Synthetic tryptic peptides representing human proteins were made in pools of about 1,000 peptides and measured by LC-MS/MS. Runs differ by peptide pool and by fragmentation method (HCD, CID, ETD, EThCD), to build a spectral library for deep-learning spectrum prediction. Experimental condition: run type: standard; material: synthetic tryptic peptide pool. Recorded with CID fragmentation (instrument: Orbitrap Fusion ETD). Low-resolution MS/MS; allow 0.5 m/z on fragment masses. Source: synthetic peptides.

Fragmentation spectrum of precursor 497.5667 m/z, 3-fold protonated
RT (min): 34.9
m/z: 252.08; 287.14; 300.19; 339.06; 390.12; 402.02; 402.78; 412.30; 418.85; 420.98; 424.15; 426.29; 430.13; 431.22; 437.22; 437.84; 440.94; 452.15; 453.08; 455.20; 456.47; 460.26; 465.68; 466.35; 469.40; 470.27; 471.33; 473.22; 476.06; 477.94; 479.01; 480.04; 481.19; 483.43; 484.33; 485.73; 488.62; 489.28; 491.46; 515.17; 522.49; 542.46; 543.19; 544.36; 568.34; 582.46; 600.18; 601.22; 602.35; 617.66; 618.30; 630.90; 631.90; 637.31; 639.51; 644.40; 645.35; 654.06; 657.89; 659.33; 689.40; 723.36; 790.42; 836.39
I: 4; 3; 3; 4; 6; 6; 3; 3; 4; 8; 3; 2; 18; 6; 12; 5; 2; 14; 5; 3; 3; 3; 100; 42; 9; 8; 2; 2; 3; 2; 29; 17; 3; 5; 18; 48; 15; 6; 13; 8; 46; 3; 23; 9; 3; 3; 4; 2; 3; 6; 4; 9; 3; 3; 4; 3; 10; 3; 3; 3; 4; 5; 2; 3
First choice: ETGC[+57.0215]LGPSWLPHH - very strong
Theoretical neutral mass: 1489.6772 Da | Error: +0.7 ppm | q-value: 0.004 | Neutral mass: 1489.678 Da
Peaks accounted for:
y8 2+: 465.68
b9-H2O 2+: 485.73
y9 2+: 522.49
b5-H2O: 543.19
b4-H2O: 430.13
y7 2+: 437.22
b5-H2O isotope: 544.36
y11 2+: 630.90
y3: 390.12
b4-H2O isotope: 431.22
y5: 689.40
b6: 618.30